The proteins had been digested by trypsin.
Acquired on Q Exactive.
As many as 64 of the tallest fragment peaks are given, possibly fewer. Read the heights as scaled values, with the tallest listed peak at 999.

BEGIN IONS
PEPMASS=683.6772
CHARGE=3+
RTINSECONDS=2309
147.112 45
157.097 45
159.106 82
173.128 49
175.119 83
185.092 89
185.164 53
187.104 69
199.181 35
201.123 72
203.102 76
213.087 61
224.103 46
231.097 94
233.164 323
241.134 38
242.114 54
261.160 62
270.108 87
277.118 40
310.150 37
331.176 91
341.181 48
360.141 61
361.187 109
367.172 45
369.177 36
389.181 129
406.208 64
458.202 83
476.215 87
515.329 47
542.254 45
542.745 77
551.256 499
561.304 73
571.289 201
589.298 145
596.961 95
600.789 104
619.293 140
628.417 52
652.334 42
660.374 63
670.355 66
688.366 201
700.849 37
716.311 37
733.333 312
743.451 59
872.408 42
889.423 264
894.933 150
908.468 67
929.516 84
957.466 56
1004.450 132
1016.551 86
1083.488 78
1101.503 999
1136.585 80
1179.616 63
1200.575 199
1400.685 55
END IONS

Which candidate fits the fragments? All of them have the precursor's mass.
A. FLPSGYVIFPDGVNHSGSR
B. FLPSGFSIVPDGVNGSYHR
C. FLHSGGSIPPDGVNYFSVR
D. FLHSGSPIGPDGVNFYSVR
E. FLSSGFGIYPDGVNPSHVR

Choose B, FLPSGFSIVPDGVNGSYHR. Totals of matched b and y ions: 4 for A, 15 for B, 3 for C, 3 for D and 3 for E.

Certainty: confident, 99%
Labelled peaks: GV internal at 157.097, SI-CO internal at 173.128, y1 at 175.119, PS internal at 185.092, SI internal at 201.123, PD internal at 213.087, PSG-H2O internal at 224.103, a2 at 233.164, PSG internal at 242.114, b2 at 261.160, PDG internal at 270.108, y5(2+) at 310.150, y6(2+) at 367.172, VPDG internal at 369.177, PSGF internal at 389.181, PSGFS internal at 476.215, y10-H2O(2+) at 542.254, y10-NH3(2+) at 542.745, y10(2+) at 551.256, PSGFSI internal at 589.298, y17(3+) at 596.961, y11(2+) at 600.789, y5 at 619.293, y13(2+) at 700.849, y6-NH3 at 716.311, y6 at 733.333, y8-NH3 at 872.408, y8 at 889.423, y17(2+) at 894.933, y9 at 1004.450, y10-H2O at 1083.488, y10 at 1101.503, y11 at 1200.575, y13 at 1400.685